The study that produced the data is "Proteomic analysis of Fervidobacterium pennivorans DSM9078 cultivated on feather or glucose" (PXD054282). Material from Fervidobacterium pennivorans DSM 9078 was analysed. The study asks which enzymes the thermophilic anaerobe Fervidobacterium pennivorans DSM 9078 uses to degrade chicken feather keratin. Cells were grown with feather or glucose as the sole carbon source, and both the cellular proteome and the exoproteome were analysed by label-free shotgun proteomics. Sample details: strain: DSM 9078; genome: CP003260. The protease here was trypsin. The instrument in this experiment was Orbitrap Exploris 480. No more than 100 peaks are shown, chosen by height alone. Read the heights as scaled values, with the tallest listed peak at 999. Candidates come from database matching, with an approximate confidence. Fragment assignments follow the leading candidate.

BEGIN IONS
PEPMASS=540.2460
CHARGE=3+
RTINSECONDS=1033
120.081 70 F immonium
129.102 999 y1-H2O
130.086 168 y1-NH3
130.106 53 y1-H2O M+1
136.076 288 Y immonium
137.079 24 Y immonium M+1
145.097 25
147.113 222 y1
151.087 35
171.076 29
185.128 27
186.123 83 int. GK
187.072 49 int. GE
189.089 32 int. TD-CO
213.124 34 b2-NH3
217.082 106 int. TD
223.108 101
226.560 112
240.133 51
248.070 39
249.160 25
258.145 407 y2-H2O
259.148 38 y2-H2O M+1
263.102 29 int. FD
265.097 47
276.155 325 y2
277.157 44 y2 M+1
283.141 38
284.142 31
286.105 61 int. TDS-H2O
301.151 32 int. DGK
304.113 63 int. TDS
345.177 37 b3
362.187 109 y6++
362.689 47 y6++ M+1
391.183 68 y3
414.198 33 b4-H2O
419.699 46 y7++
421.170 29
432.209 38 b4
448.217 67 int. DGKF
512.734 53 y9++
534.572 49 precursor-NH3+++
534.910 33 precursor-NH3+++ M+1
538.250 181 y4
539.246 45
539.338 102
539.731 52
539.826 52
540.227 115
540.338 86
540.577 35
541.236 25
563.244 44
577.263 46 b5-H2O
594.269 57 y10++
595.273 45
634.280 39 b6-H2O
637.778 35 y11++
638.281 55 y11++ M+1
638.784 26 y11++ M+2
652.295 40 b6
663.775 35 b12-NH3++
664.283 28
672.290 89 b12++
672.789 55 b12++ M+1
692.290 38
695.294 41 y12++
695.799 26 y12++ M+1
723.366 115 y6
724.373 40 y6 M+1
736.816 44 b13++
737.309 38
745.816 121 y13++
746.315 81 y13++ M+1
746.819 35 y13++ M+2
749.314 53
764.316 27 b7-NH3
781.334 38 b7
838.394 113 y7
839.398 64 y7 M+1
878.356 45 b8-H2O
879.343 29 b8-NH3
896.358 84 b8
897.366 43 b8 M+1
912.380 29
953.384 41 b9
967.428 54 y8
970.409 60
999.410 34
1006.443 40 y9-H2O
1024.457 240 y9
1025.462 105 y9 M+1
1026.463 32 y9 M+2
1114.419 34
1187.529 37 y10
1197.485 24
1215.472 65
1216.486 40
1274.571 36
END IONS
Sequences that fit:
  KTDSYGEDGKFDEK: confident
Elemental formula: C69H103N17O28
Matched intensity: 78%
Backbone bonds with an ion: 13 of 13
Source protein: Probable 2,3-bisphosphoglycerate-independent phosphoglycerate mutase (apgM, H9UC07)
Location: 297-310
Species: Fervidobacterium pennivorans
Measured neutral mass: 1617.716 Da